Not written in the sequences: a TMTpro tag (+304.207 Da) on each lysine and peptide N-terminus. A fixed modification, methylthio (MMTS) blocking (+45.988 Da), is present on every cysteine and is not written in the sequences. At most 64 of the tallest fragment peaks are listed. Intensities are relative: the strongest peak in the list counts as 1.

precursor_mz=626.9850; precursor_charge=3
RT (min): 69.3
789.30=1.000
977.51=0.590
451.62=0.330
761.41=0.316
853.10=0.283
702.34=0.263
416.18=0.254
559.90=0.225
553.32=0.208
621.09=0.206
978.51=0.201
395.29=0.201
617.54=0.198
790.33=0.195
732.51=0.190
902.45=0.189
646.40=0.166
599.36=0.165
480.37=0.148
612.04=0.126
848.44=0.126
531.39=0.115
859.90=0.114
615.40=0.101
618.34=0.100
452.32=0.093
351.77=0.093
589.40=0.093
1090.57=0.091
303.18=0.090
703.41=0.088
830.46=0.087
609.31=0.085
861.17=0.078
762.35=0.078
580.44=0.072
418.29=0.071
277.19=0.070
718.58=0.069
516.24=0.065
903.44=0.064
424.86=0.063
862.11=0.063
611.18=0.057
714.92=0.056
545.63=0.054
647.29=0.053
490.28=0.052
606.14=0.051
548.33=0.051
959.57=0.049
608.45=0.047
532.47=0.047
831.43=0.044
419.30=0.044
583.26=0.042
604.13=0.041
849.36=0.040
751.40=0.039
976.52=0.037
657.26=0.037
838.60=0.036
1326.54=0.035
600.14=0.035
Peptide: LLDDSEISCHIQR
ID confidence: high
Theoretical neutral mass: 1877.9300 Da | Precursor mass error: +1.7 ppm | Intensity explained: 79% | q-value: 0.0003 | Protein match: FERM domain-containing protein 3 (FRMD3, A2A2Y4) | Protein's organism: Homo sapiens | Observed mass: 1877.933 Da
Peaks accounted for: 303.18 is y2; 416.18 is y3; 553.32 is y4; 277.19 is y4^2+; 702.34 is y5; 351.77 is y5^2+; 789.30 is y6; 395.29 is y6^2+; 902.45 is y7; 451.62 is y7^2+; 516.24 is y8^2+; 559.90 is y9^2+; 617.54 is y10^2+; 418.29 is b1; 531.39 is b2; 646.40 is b3; 761.41 is b4; 848.44 is b5; 977.51 is b6; 1090.57 is b7; 589.40 is b8^2+; 1326.54 is b9; 732.51 is b10^2+; 853.10 is b12^2+; 830.46 is b5-H2O; 959.57 is b6-H2O; 480.37 is b6-H2O^2+; 580.44 is b8-H2O^2+; 621.09 is precursor-H2O^3+; 532.47 is b2 13C; 647.29 is b3 13C; 703.41 is y5 13C; 762.35 is b4 13C; 790.33 is y6 13C; 831.43 is b5-H2O 13C; 849.36 is b5 13C; 903.44 is y7 13C; 978.51 is b6 13C

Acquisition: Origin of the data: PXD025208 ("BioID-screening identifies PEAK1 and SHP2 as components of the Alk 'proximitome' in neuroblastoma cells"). The sample originates from Homo sapiens. Experimental condition: strain: neuroblastoma cell line expressing inducible ALK-BirA*; material: cells; extract: streptavidin pull-down of biotinylated proteins. The peptides come from proteins digested with trypsin. Mass spectrometer: Orbitrap Fusion Lumos. Fragmentation method: CID. Fragment masses are of low resolution, good to about 0.5 m/z.